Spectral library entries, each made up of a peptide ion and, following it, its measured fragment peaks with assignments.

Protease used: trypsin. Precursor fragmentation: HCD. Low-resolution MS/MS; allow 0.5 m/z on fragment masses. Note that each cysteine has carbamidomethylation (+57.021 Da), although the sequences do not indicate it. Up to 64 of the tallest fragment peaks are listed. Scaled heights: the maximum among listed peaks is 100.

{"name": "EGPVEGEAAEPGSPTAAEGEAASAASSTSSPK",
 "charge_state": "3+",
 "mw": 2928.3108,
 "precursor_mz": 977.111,
 "Mz": [147.29, 155.10, 160.09, 169.17, 178.07, 181.00, 186.04, 187.04, 204.13, 210.03, 211.13, 212.12, 242.07, 244.24, 258.12, 270.14, 272.11, 274.13, 298.14, 326.26, 331.24, 337.26, 341.19, 355.25, 365.19, 366.10, 369.24, 383.21, 418.23, 440.22, 484.32, 494.23, 512.28, 513.29, 582.26, 606.47, 693.45, 711.41, 751.43, 764.45, 765.40, 769.40, 822.47, 835.48, 836.53, 840.52, 841.47, 922.55, 923.54, 951.57, 968.51, 969.53, 970.54, 972.11, 993.65, 994.64, 1064.73, 1065.67, 1193.71, 1210.66, 1211.71, 1250.82, 1251.69, 1379.82],
 "I": [12.83, 15.09, 13.95, 16.48, 100.00, 14.16, 13.24, 26.68, 16.67, 65.28, 16.52, 14.65, 13.78, 38.87, 16.47, 20.24, 15.88, 21.29, 16.19, 16.48, 23.10, 37.92, 15.67, 15.72, 17.44, 18.73, 14.81, 16.70, 21.92, 28.15, 12.59, 14.87, 18.66, 13.90, 21.45, 38.82, 48.44, 23.63, 13.93, 50.63, 20.15, 28.08, 13.17, 48.85, 19.27, 35.74, 27.32, 59.38, 28.05, 21.37, 23.91, 79.25, 39.06, 15.49, 60.74, 34.35, 44.75, 22.46, 30.76, 27.20, 24.35, 42.50, 33.15, 12.67],
 "ann": ["y1", "", "", "b2-H2O", "", "", "", "b2", "", "", "", "", "", "y2", "", "", "", "", "", "", "y3", "", "", "", "", "", "", "b4", "y4 or y9++", "", "a5", "b5-H2O", "b5", "", "", "y6", "y7", "", "b8-H2O", "y8", "y8 isotope", "b8", "b9-H2O", "y9", "y9 isotope", "b9 or b18++", "", "y10", "y10 isotope", "b10-H2O", "", "b10", "b10 isotope", "y22-H2O++", "y11", "y11 isotope", "y12", "y12 isotope", "y13", "b13", "b13 isotope", "y14", "y14 isotope", "y15"]}
Reliability: secure